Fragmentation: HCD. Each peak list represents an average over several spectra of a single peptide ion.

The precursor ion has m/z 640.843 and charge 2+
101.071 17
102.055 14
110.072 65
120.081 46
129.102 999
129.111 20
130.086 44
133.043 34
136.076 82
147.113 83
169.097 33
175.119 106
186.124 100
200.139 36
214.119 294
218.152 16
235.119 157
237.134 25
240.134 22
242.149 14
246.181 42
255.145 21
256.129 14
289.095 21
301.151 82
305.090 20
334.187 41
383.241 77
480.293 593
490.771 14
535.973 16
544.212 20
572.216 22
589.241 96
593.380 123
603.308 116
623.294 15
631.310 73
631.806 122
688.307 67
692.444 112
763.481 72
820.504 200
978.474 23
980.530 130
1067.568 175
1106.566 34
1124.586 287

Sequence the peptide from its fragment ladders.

Taking the precursor at m/z 640.843 with its charge of 2+, we get a neutral mass of 1279.671 Da.

From the C-terminus, the y series, with water plus one proton (19.018) as its origin:
y1 147.113: +128.095 = K
y2 246.181: +99.068 = V
y3 383.241: +137.060 = H
y4 480.293: +97.052 = P
y5 593.380: +113.087 = L/I
y6 692.444: +99.064 = V
y7 763.481: +71.037 = A
y8 820.504: +57.023 = G
y ion 980.530: +160.026 = a gap that could be C + G
y ion 1067.568: +87.038 = S
y ion 1124.586: +57.018 = G
From the last y ion up to MH+: 156.09 = a gap that could be R, or G + V

b series, read from the N-terminus, beginning at a proton (1.007):
b2 214.119: +213.112 = a gap that could be G + R, or N + V
b3 301.151: +87.032 = S
b ion 589.241: +288.090 = residues not identified by this step
b ion 688.307: +99.066 = V

Reading, N- to C-terminus: [gap 156.09]GS[gap 160.026]GAVLPHVK (unresolved stretches are given as masses). L = Leu or Ile.

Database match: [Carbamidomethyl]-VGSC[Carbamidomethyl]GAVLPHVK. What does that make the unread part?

156.09 Da is [Carbamidomethyl]-V, whose residues add up to 156.090.
160.026 Da is C[Carbamidomethyl], whose residues add up to 160.031.
Whole peptide: calculated 1279.671 Da, measured 1279.671.

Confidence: 0.99
Fragment assignments:
110.072 imm(H)
129.102 a1
130.086 y1-NH3
133.043 imm(C(cam))
147.113 y1
186.124 a2
214.119 b2
235.119 internal PH
237.134 internal HV
246.181 y2
289.095 internal C[Carbamidomethyl]GA
301.151 b3
305.090 internal GSC[Carbamidomethyl]
334.187 internal PHV
383.241 y3
480.293 y4
490.771 y9²⁺
589.241 b6
593.380 y5
688.307 b7
692.444 y6
763.481 y7
820.504 y8
980.530 y9
1067.568 y10
1124.586 y11